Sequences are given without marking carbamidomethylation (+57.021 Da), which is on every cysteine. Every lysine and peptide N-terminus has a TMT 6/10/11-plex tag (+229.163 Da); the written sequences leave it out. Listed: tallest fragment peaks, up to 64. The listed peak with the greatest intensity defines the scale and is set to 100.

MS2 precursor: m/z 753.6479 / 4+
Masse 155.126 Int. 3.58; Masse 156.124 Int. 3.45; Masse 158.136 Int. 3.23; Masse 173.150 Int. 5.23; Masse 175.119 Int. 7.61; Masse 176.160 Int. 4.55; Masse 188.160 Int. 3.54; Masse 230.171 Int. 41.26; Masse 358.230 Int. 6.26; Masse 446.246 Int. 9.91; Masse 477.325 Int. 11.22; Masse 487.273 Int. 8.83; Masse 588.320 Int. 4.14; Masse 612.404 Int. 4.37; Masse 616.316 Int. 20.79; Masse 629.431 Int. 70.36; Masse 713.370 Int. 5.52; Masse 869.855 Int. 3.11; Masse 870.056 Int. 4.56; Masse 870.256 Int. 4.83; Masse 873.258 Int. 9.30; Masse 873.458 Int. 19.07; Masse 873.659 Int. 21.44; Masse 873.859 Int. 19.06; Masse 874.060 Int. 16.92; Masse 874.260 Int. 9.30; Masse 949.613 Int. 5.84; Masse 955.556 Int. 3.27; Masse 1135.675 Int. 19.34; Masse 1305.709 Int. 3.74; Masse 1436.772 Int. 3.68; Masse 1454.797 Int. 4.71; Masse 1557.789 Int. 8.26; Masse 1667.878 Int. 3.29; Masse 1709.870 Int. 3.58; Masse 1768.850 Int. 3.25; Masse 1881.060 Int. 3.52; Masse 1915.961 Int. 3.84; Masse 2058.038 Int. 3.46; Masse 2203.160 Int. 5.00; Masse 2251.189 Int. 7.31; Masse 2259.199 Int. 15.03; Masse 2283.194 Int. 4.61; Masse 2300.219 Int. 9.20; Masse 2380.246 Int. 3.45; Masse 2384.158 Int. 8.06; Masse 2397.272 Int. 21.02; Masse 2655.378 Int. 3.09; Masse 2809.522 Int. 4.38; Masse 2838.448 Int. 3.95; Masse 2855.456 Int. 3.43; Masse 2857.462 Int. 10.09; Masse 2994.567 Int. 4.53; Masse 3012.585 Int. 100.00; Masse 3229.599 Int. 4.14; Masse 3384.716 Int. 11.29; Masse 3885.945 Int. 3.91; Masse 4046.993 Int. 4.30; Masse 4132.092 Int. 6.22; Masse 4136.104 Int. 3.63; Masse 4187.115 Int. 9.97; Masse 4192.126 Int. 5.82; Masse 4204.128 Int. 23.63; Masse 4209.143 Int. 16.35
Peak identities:
| m/z | ion |
|---|---|
| 175.119 | y1 |
| 230.171 | whole tag |
| 358.230 | b1 |
| 487.273 | b2 |
| 588.320 | a3 |
| 612.404 | y3-NH3 |
| 616.316 | b3 |
| 629.431 | y3 |
| 713.370 | b4 |
| 955.556 | y7 |
| 1436.772 | y13-H2O |
| 1454.797 | y13 |
| 1557.789 | b12 |
Peptide: QEEPPPGPQRPDQSAAAAGPGDPKR
Estimated probability: 0.90
Next best: n/a
Monoisotopic mass: 3010.5626 Da | Intensity explained: 28% | Backbone bonds with an ion: 8 of 24 | Taxon: Homo sapiens | Observed mass: 3010.562 Da | Order not fixed by the main ion series: P5-D12, Q13-A18, G19-D22, P23-K24

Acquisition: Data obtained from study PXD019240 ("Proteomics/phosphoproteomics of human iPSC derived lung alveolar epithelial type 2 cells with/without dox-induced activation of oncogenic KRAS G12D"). Sample species: Homo sapiens. Conditions of this sample: strain: iPSC line with NKX2-1 GFP and SFTPC tdTomato reporters; material: iPSC-derived alveolar epithelial type 2 cells; genotype: doxycycline-inducible KRAS G12D in AAVS1; extract: whole proteome; tmt mix: doxycycline vs vehicle. Proteolysis was carried out with trypsin. MS/MS acquired on Q Exactive HF-X. Fragment peaks have been charge-reduced to 1+ wherever their charge could be determined.